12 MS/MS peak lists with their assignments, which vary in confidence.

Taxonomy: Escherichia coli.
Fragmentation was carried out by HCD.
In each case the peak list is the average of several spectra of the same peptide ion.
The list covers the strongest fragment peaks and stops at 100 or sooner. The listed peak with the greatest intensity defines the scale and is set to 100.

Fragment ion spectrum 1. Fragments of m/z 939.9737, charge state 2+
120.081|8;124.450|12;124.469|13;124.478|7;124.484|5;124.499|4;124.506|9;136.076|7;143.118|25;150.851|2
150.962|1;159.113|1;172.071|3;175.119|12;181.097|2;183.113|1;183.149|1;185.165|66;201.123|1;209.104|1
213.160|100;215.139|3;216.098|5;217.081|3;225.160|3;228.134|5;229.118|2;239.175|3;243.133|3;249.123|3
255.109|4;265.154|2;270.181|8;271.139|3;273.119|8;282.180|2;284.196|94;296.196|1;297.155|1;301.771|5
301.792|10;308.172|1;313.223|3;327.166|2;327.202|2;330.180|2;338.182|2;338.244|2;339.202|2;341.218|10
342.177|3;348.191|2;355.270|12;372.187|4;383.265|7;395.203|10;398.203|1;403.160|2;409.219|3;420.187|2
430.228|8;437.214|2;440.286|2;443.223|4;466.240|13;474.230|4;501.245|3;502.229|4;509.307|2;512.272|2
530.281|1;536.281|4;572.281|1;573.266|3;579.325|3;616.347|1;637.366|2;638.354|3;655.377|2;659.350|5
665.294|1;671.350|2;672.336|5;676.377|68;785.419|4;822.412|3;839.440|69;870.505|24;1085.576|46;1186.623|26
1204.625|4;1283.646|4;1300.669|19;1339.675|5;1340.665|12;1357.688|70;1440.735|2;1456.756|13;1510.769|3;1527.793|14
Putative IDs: {"LVAVGNTFVYPIAGY[Phospho]SK": "possible, 50%", "LVAVGNT[Phospho]FVYPIAGYSK": "unlikely, 25%", "LVAVGNTFVY[Phospho]PIAGYSK": "unlikely, 10%"}
Same sequence; the site is what is uncertain.
Species: Escherichia coli
Annotated peaks (top candidate): imm(F) (120.081), imm(Y) (136.076), a2 (185.165), b2 (213.160), AVG internal (228.134), GNT-H2O internal (255.109), VAV internal (270.181), VGN internal (271.139), GNT internal (273.119), PIA internal (282.180), b3 (284.196), VAVG internal (327.202), TFV-H2O internal (330.180), PIAG internal (339.202), AVGN internal (342.177), TFV internal (348.191), a4 (355.270), VGNT internal (372.187), b4 (383.265), GNTF internal (420.187), b5 (440.286), b7-H2O (637.366), b7-NH3 (638.354), b7 (655.377), b8-NH3 (785.419)

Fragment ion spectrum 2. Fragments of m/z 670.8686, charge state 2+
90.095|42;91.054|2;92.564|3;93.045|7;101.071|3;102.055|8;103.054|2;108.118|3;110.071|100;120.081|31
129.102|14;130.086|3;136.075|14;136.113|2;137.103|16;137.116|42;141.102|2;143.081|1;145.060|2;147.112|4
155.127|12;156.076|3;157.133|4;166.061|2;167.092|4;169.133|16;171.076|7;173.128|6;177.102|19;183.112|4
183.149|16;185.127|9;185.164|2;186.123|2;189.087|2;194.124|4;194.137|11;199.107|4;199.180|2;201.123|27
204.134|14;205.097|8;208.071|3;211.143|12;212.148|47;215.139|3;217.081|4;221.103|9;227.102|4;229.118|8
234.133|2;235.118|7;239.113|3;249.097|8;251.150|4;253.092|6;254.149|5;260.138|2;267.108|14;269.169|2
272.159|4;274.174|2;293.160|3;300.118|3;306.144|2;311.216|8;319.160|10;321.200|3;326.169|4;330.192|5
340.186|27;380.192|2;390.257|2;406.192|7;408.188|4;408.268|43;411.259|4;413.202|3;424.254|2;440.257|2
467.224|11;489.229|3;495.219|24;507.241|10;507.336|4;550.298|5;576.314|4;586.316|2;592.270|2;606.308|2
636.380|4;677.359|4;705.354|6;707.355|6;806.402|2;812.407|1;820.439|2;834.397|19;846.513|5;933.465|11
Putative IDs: {"DLEHPIEVPVGK[Label:13C(6)15N(2)]": "confident, 99%"}
Modified residues: a heavy SILAC label on K12
Species: Escherichia coli
Order not shown by the fragments: D1-L2, E3-H4
Annotated peaks: imm(E) (102.055), imm(H) (110.071), y1-H2O (137.116), y1 (155.127), y2-H2O (194.137), a2 (201.123), y2 (212.148), b2 (229.118), PVG internal (254.149), y3 (311.216), EVP internal (326.169), PIE internal (340.186), LEH internal (380.192), y4-H2O (390.257), y4 (408.268), a4 (467.224), b4 (495.219), y5 (507.336), b5 (592.270), y6 (636.380), a6 (677.359), b6 (705.354), a7 (806.402), b7 (834.397), y8 (846.513), b8 (933.465)

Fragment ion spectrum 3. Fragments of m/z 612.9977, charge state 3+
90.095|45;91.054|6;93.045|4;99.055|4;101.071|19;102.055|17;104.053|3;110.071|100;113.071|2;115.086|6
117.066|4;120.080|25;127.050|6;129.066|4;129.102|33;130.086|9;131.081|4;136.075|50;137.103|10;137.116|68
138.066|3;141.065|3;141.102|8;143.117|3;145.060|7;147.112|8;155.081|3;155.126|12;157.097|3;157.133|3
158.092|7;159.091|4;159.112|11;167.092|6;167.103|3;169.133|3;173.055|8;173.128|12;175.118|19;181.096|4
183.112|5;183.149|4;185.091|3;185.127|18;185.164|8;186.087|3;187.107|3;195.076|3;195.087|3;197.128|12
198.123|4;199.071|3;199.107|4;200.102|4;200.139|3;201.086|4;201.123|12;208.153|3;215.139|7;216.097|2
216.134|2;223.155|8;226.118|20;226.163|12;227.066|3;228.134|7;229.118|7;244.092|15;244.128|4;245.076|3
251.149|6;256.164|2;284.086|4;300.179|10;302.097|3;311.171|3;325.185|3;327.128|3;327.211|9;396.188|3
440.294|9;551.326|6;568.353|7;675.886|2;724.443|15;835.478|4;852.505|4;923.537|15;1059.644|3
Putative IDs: {"GSVENGAYK[Label:13C(6)15N(2)]AQGVQLTAK[Label:13C(6)15N(2)]": "confident, 99%"}
Modified residues: a heavy SILAC label on K9 and a heavy SILAC label on K18
Species: Escherichia coli
Order not shown by the fragments: G1-S2, E4-N5, G6-Y8, G12-V13
Annotated peaks: imm(Q) (101.071), imm(E) (102.055), a2 (117.066), b2-H2O (127.050), imm(Y) (136.075), y1-H2O (137.116), b2 (145.060), y1 (155.126), y2-H2O (208.153), a3 (216.134), b3-H2O (226.118), y2 (226.163), b3 (244.128), y3 (327.211), y4 (440.294), y5-NH3 (551.326), y5 (568.353), y13++ (675.886), y7 (724.443), y8-NH3 (835.478), y8 (852.505), y9 (923.537), y10 (1059.644)

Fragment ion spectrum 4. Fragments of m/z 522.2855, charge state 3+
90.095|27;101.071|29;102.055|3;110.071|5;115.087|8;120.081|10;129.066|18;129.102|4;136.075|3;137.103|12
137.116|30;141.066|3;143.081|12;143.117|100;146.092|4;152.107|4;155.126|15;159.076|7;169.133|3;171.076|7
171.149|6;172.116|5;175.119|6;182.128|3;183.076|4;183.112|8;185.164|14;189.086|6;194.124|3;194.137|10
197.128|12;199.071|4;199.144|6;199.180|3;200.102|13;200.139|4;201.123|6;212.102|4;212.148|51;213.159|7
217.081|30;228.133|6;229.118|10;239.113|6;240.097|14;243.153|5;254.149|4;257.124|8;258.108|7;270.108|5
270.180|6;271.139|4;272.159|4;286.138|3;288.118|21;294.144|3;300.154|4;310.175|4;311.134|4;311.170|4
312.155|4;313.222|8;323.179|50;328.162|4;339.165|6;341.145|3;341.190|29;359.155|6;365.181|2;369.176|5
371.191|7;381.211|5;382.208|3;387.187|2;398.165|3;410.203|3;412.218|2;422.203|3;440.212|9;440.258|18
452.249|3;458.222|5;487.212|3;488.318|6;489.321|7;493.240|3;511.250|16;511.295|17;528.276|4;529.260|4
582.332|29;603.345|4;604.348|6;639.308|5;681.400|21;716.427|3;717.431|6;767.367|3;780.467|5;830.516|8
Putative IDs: {"GLTDAAQQVVAAVEGK[Label:13C(6)15N(2)]": "confident, 99%"}
Modified residues: a heavy SILAC label on K16
Species: Escherichia coli
Order not shown by the fragments: G1-T3
Annotated peaks: imm(Q) (101.071), imm(E) (102.055), AA-CO internal (115.087), y1-H2O (137.116), AA internal (143.081), a2 (143.117), y1 (155.126), VV-CO internal (171.149), TD-CO internal (189.086), y2-H2O (194.137), TD-H2O internal (199.071), VV internal (199.144), AQ internal (200.102), QV-CO internal (200.139), VE-CO internal (201.123), y2 (212.148), TD internal (217.081), QV internal (228.133), VE internal (229.118), b3-H2O (254.149), QQ internal (257.124), DAA internal (258.108), TDA-H2O internal (270.108), VVA internal (270.180), AAQ internal (271.139), b3 (272.159), VEG internal (286.138), TDA internal (288.118), AVE internal (300.154), y3-H2O (323.179), AQQ internal (328.162), y3 (341.190), TDAA internal (359.155), b4-H2O (369.176), AAVE internal (371.191), b4 (387.187), b5-H2O (440.212), y4 (440.258), b5 (458.222), b6-H2O (511.250), y5 (511.295), b6 (529.260), y6 (582.332), b7-H2O (639.308), y7 (681.400), b8-H2O (767.367), y8 (780.467)

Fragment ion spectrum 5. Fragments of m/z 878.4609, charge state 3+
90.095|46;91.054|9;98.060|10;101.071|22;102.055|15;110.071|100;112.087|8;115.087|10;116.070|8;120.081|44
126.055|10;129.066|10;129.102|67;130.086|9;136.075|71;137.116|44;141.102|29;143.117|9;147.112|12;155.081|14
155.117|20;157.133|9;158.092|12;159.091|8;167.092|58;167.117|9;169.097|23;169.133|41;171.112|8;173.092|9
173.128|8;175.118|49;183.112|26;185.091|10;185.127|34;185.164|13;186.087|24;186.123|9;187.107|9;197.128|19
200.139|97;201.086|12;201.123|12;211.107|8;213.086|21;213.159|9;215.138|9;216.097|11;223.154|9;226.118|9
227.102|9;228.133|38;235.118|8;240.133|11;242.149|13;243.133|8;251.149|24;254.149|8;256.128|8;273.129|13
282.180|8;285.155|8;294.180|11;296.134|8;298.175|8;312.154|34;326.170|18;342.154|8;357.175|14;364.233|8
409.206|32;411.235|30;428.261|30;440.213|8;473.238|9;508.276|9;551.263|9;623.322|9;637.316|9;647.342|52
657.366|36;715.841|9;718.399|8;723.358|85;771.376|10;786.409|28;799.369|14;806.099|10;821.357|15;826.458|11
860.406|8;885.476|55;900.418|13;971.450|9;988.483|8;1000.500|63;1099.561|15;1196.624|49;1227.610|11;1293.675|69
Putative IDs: {"NIETFH[Carbamidomethyl]TAQKLPPVDVETQPGVR": "confident, 98%"}
Modified residues: carbamidomethylation on H6
Species: Escherichia coli
Order not shown by the fragments: N1-I2, T4-H6, Q9-K10, T18-Q19, P20-V22
Annotated peaks: imm(Q) (101.071), imm(E) (102.055), imm(H) (110.071), imm(R-NH3) (112.087), imm(F) (120.081), y1-NH3 (158.092), y1 (175.118), a2 (200.139), b2-NH3 (211.107), b2 (228.133), PGV internal (254.149), PPV internal (294.180), PVD internal (312.154), b3 (357.175), PPVD internal (409.206), y4-NH3 (411.235), y4 (428.261), b4-H2O (440.213), PPVDV internal (508.276), PPVDVE internal (637.316), y12++ (647.342), y6 (657.366), a6 (771.376), y7 (786.409), b6 (799.369), y8 (885.476), b7 (900.418), b8 (971.450), y9 (1000.500), y10 (1099.561), y11 (1196.624), b10 (1227.610), y12 (1293.675)

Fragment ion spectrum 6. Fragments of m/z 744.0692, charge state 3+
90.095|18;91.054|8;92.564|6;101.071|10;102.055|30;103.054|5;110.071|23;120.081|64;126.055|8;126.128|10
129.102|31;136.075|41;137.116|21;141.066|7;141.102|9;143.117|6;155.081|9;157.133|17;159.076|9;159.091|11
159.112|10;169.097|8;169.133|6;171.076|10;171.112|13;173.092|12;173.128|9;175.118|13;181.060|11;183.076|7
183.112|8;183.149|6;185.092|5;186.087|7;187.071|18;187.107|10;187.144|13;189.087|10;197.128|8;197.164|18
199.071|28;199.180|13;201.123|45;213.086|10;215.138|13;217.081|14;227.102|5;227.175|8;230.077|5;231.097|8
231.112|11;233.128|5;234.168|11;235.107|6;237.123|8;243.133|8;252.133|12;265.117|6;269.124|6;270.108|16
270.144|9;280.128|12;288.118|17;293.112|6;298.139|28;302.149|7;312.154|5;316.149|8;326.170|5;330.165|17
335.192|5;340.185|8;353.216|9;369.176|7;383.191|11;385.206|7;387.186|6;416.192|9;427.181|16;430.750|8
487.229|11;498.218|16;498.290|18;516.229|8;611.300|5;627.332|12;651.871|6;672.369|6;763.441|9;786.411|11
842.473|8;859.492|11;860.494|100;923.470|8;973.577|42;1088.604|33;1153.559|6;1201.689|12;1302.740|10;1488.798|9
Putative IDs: {"ESVEAILGETLDLPK[Label:13C(6)15N(2)]ELAER[Label:13C(6)15N(4)]": "confident, 99%"}
Modified residues: a heavy SILAC label on K15 and a heavy SILAC label on R20
Species: Escherichia coli
Order not shown by the fragments: E1-S2, E4-A5, G8-E9, A18-R20
Annotated peaks: a1 (102.055), a2 (189.087), b2-H2O (199.071), b2 (217.081), GET-H2O internal (270.108), GET internal (288.118), b3-H2O (298.139), TLD-H2O internal (312.154), b3 (316.149), DLP internal (326.170), TLD internal (330.165), y3 (385.206), SVEA internal (387.186), b4-H2O (427.181), y7++ (430.750), b5-H2O (498.218), y4 (498.290), b5 (516.229), b6-H2O (611.300), y5 (627.332), y11++ (651.871), y6 (763.441), y7 (860.494), y8 (973.577), y9 (1088.604), y10 (1201.689), y11 (1302.740), y13 (1488.798)

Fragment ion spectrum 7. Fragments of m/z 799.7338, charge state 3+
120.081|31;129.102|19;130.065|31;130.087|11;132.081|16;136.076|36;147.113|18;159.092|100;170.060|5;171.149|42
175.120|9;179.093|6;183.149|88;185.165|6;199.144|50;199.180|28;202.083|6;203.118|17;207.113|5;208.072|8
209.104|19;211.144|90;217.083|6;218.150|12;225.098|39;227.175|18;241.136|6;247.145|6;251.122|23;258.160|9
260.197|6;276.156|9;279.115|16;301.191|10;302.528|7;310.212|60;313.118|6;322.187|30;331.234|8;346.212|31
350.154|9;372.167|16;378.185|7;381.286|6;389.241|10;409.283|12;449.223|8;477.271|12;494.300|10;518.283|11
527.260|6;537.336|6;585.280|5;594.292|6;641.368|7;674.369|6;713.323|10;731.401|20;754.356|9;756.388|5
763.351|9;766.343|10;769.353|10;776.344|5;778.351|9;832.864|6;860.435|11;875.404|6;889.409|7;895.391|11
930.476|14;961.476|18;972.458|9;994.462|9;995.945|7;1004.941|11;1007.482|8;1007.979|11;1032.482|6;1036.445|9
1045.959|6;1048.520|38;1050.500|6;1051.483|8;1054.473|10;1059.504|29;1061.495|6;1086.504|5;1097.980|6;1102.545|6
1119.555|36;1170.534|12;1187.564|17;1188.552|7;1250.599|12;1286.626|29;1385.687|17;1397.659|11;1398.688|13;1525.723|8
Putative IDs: {"NRANQMSPIVVQSSEDFYLAK": "confident, 99%"}
Modified residues: none
Order not shown by the fragments: N1-R2, A3-I9, S14-E15
Annotated peaks: imm(F) (120.081), y1-H2O (129.102), y1-NH3 (130.087), b2++ (136.076), y1 (147.113), y2 (218.150), y3 (331.234), y4-NH3 (477.271), y4 (494.300), y10-H2O++ (585.280), y10++ (594.292), y5 (641.368), y6 (756.388), y8 (972.458), b9-H2O (994.462), y9 (1059.504), y10-NH3 (1170.534), y10 (1187.564), y10 isotope (1188.552), y11 (1286.626), y12 (1385.687)

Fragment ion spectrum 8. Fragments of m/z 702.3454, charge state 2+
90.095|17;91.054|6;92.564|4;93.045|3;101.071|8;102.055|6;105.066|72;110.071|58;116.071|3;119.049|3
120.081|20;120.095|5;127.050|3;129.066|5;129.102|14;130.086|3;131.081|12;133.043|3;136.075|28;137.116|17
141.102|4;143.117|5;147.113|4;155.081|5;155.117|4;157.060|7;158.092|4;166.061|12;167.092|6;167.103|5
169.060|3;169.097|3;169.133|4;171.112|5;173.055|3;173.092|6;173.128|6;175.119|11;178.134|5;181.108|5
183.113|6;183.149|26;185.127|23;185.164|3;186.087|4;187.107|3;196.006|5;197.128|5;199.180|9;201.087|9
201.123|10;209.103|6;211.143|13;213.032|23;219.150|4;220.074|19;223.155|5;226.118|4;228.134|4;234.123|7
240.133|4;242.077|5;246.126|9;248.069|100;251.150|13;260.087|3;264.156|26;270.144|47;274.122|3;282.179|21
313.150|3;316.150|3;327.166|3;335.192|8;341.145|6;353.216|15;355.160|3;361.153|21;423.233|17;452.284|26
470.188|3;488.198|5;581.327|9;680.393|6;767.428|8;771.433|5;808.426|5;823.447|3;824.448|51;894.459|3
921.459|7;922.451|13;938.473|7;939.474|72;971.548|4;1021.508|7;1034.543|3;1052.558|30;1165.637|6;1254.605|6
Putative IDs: {"SC[Carbamidomethyl]LLN[Deamidated]GSVEVAPR[Deamidated]": "possible, 60%"}
Annotated peaks: imm(E) (102.055), imm(C(cam)) (133.043), y1-H2O (158.092), a2 (220.074), b2 (248.069), y3-NH3 (327.166), b3 (361.153)

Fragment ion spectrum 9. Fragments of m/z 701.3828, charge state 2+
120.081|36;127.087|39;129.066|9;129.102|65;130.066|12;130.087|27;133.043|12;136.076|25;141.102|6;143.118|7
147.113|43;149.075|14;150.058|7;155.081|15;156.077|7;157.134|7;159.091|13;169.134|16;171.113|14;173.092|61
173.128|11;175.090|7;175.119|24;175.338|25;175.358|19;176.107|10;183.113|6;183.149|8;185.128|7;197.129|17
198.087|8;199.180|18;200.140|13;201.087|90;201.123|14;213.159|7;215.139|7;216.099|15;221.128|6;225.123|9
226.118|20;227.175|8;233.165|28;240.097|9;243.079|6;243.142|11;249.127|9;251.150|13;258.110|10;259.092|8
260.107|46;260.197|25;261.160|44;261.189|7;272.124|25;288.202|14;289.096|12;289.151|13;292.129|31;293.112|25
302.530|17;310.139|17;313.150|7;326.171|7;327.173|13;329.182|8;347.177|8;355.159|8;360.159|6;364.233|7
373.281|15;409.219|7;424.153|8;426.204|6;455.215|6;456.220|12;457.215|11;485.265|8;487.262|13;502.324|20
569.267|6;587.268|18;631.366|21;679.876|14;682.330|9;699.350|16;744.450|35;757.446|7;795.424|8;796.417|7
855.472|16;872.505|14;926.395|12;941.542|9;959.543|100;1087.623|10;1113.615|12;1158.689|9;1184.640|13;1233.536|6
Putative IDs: {"AEAK[Carbamyl]SQLEEIIK": "confident, 99%"}
Modified residues: carbamylation on K4
Species: Escherichia coli
Order not shown by the fragments: A1-E2
Annotated peaks: y1-H2O (129.102), y1-NH3 (130.087), y1 (147.113), a2 (173.092), b2 (201.087), y2 (260.197), b3 (272.124), SQL internal (329.182), y3 (373.281), LEEI internal (485.265), y4 (502.324), y5 (631.366), y6 (744.450), y7 (872.505), y8 (959.543), y9-NH3 (1113.615)

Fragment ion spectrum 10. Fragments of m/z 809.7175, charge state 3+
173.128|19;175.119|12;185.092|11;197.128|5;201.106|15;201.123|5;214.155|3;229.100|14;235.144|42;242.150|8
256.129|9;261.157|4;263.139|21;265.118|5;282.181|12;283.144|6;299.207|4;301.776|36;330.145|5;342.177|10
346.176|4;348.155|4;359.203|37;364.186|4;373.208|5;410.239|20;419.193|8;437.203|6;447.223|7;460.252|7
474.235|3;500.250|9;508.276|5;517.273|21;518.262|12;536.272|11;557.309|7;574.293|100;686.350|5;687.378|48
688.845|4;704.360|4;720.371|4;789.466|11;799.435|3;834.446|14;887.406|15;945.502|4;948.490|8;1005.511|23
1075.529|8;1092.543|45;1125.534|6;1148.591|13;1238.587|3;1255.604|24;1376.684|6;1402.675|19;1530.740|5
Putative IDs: {"VYTT[Phospho]APALQFYSGNFLGGTPSR": "likely, 80%", "VYTTAPALQFY[Phospho]SGNFLGGTPSR": "unlikely, 10%", "VYT[Phospho]TAPALQFYSGNFLGGTPSR": "unlikely, 5%"}
Same sequence; the site is what is uncertain.
Species: Escherichia coli
Annotated peaks (top candidate): y1 (175.119), PS internal (185.092), LQ-CO internal (214.155), a2 (235.144), LQ internal (242.150), GTP internal (256.129), FL internal (261.157), b2 (263.139), YT internal (265.118), PAL internal (282.181), y3-NH3 (342.177), b3-H2O (346.176), y3 (359.203), b3 (364.186), PALQ internal (410.239), b4-H3PO4 (447.223), y4 (460.252), y5-NH3 (500.250), y5 (517.273), b5-H3PO4 (518.262), PALQF internal (557.309), y6 (574.293), b7-H3PO4 (686.350), y7 (687.378), PALQFY internal (720.371), b8-H3PO4 (799.435), y8 (834.446), y9 (948.490), y10 (1005.511), y11 (1092.543), y12-NH3 (1238.587), y12 (1255.604), y13 (1402.675), y14 (1530.740)

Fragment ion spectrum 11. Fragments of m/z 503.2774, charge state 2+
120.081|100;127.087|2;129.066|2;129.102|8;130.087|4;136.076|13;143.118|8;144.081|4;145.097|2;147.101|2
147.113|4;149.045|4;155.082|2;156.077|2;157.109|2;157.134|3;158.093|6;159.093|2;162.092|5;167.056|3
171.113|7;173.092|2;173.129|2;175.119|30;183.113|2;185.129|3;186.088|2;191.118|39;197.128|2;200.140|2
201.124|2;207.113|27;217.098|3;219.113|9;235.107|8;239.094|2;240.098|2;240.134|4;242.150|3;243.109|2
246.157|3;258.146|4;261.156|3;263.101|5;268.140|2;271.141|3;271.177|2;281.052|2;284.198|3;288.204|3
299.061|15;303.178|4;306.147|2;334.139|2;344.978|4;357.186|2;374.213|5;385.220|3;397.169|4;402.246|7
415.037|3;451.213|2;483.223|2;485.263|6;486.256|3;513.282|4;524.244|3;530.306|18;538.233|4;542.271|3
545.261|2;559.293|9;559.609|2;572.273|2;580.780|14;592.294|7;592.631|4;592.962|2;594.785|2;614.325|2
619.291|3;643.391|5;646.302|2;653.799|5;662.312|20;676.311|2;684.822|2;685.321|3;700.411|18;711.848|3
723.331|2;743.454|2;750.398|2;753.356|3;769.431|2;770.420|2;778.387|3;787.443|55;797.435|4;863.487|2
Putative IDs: {"AFSGLQNIR": "confident, 99%"}
Modified residues: none
Species: Escherichia coli
Order not shown by the fragments: A1-F2
Annotated peaks: imm(F) (120.081), GL-CO internal (143.118), y1-H2O (157.109), y1-NH3 (158.093), GL internal (171.113), y1 (175.119), a2 (191.118), FS-CO internal (207.113), FS-H2O internal (217.098), b2 (219.113), FS internal (235.107), SGL-H2O internal (240.134), LQ internal (242.150), QN internal (243.109), SGL internal (258.146), y2-NH3 (271.177), y2 (288.204), b3 (306.147), y3-NH3 (385.220), y3 (402.246), y4-NH3 (513.282), y4 (530.306), y5 (643.391), y6 (700.411), y7-H2O (769.431), y7-NH3 (770.420), y7 (787.443)

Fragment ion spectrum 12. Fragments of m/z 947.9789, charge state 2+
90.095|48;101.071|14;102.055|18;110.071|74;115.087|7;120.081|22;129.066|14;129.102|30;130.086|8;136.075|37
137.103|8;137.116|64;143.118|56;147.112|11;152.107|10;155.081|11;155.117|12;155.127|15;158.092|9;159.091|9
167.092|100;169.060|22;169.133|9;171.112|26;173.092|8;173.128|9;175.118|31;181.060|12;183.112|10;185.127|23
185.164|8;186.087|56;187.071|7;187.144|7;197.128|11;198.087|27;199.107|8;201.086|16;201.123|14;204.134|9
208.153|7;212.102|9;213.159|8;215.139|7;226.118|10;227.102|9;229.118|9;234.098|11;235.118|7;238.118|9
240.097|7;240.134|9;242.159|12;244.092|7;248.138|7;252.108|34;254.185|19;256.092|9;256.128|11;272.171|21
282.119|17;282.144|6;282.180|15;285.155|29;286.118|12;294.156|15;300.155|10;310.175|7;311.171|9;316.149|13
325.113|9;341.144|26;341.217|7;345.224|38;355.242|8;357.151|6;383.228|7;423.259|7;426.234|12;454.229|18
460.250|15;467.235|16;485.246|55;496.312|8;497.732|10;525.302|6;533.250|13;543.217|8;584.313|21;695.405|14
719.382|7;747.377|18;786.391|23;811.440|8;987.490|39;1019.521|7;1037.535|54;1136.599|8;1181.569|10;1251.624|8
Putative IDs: {"GIEGSSLDVPENIVH[Carbamidomethyl]SGK": "confident, 99%"}
Modified residues: carbamidomethylation on H15
Species: Escherichia coli
Order not shown by the fragments: G1-I2, G4-L7, P10-E11, N12-I13, H15-S16
Annotated peaks: imm(E) (102.055), imm(H) (110.071), y1-H2O (129.102), y1-NH3 (130.086), a2 (143.118), y1 (147.112), b2 (171.112), y2 (204.134), b3-H2O (282.144), b3 (300.155), SLD internal (316.149), PEN internal (341.144), PENI internal (454.229), y4-H2O (467.235), y4 (485.246), y5 (584.313), PENIVH[Carbamidomethyl] internal (747.377), y7 (811.440), y9-H2O (1019.521), y9 (1037.535), y10 (1136.599), y11 (1251.624)